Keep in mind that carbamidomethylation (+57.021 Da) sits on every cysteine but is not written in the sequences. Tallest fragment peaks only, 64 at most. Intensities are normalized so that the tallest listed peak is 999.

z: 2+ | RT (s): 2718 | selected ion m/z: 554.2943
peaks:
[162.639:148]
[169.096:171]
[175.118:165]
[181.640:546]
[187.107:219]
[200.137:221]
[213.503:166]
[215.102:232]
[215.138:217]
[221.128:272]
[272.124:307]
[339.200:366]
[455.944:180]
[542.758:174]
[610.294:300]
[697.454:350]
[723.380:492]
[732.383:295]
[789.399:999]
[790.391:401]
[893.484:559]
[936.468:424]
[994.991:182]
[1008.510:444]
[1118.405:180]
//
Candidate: VDGLLYNWK (secure)
Chemical formula: C53H78N12O14 | Monoisotopic mass: 1106.5760 Da | Matched intensity: 32% | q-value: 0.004 | Protein match: Protein PET10 (PET10, P36139) | Residues: 97-105 | Termini: one end was not made by the enzyme | Residues the ladder does not order: Y6-K9
Peak assignments: y4 610.29 | y5 723.38 | y7 893.48 | y8 1008.51 | b2 215.10 | b3 272.12 | a2 187.11

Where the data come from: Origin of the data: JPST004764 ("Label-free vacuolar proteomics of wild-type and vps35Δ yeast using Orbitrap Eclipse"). The sample was taken from Saccharomyces cerevisiae. Experimental condition: strain: BY4741; material: isolated vacuoles; genotype: wild type; time: stationary phase. Digested with trypsin. The spectra come from Orbitrap Eclipse, and fragmentation was by HCD.